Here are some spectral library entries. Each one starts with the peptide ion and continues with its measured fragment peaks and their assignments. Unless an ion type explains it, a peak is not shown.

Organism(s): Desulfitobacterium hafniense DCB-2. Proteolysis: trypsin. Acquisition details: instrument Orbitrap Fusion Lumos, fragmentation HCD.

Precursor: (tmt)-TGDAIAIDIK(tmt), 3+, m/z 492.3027
<pre>
574.306 100 "b4"
503.269 75 "b3"
604.389 62 "y3"
687.390 58 "b5"
376.278 55 "y1"
489.362 51 "y2"
758.427 40 "b6"
659.395 19 "a5"
230.171 18 "intact tag"
157.134 14 "int. AI-CO"
717.473 13 "y4"
201.124 9 "int. ID-CO"
546.311 8 "a4"
788.511 7 "y5"
986.538 7 "b8"
730.432 6 "a6"
185.129 5 "int. AI"
229.119 5 "int. ID"
300.157 4 "int. DAI"
331.219 3 "b1"
586.379 3 "y3-H2O"
388.241 2 "b2"
</pre>
Reliability: 99%

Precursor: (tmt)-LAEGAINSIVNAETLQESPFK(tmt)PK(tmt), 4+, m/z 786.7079
<pre>
671.396 100 "b5"
784.479 64 "b6"
473.331 64 "y2"
581.376 43 "y6 2+"
1074.714 35 "y5"
985.555 35 "b8"
967.544 35 "b8-H2O"
230.171 29 "intact tag"
898.521 26 "b7"
600.359 24 "b4"
816.995 21 "y10 2+"
1161.746 19 "y6"
643.401 17 "a5"
709.930 16 "y8 2+"
537.859 16 "y5 2+"
414.293 14 "b2"
543.337 14 "b3"
645.899 13 "y7 2+"
974.060 12 "y13 2+"
766.469 12 "y9 2+"
1290.784 11 "y7"
1081.621 11 "b9-NH3"
917.033 10 "y12 2+"
1023.589 10 "y14 2+"
1098.639 10 "b9"
701.417 9 "y8-NH3 2+"
1418.850 9 "y8"
</pre>
Reliability: 99%

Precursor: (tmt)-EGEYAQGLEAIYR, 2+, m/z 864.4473
<pre>
230.171 100 "intact tag"
175.120 27 "y1"
545.279 21 "b3"
964.461 16 "b7"
136.076 12 "imm Y"
522.305 12 "y4"
1206.589 11 "b9"
708.345 11 "b4"
779.379 10 "b5"
321.157 10 "y2-NH3"
1369.678 9 "y12"
517.286 8 "a3"
331.219 7 "a1"
</pre>
Reliability: 99%

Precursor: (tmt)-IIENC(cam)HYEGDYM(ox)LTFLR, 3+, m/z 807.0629
<pre>
110.072 100 "imm H"
859.458 63 "b5"
699.427 53 "b4"
831.463 50 "a5"
585.383 40 "b3"
1196.598 38 "y10-CH4SO"
230.171 34 "intact tag"
1359.661 31 "y11-CH4SO"
1067.555 30 "y9-CH4SO"
895.506 29 "y7-CH4SO"
343.256 27 "b1"
456.340 27 "b2"
136.076 23 "imm Y"
175.120 20 "y1"
315.261 14 "a1"
133.044 13 "imm C(cam)"
498.763 11 "b6 2+"
731.342 10 "b10 2+ 13C"
996.517 9 "b6"
120.081 9 "imm F"
730.840 9 "b10 2+"
536.321 9 "y4"
649.406 8 "y5"
435.273 8 "y3"
271.177 7 "y2-NH3"
1010.534 7 "y8-CH4SO"
671.432 6 "a4"
</pre>
Reliability: 99%

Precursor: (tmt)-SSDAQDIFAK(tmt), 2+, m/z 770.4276
<pre>
833.388 100 "b6"
519.264 62 "b3"
230.171 57 "intact tag"
376.278 24 "y1"
594.384 24 "y3"
946.472 23 "b7"
707.469 22 "y4"
447.315 22 "y2"
1093.542 15 "b8"
718.360 14 "b5"
590.301 13 "b4"
1021.593 12 "y7"
317.204 12 "b1"
822.496 9 "y5"
289.208 8 "a1"
404.236 8 "b2"
1164.578 7 "b9"
690.365 7 "a5"
1065.546 5 "a8"
815.377 5 "b6-H2O"
315.131 5 "int. DAQ"
376.241 5 "a2"
950.555 4 "y6"
918.477 4 "a7"
816.362 4 "b6-NH3"
1223.651 3 "y9"
244.094 3 "int. QD"
</pre>
Reliability: 99%

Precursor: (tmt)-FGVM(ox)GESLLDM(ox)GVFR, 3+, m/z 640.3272
<pre>
533.331 100 "b3"
676.343 54 "y6-CH4SO"
561.316 50 "y5-CH4SO"
789.427 50 "y7-CH4SO"
434.262 38 "b2"
680.366 38 "b4"
505.336 32 "a3"
989.544 29 "y9-CH4SO"
740.342 26 "y6"
737.388 25 "b5"
953.462 25 "b7"
175.120 23 "y1"
230.171 22 "intact tag"
853.426 20 "y7"
478.279 19 "y4"
935.452 19 "b7-H2O"
625.315 18 "y5"
866.431 17 "b6"
889.465 16 "b7-CH4SO"
305.162 15 "y2-NH3"
902.511 14 "y8-CH4SO"
616.368 14 "b4-CH4SO"
802.432 14 "b6-CH4SO"
322.189 14 "y2"
120.081 12 "imm F"
377.240 12 "b1"
187.072 11 "int. GE"
673.389 11 "b5-CH4SO"
102.055 10 "imm E"
</pre>
Reliability: 99%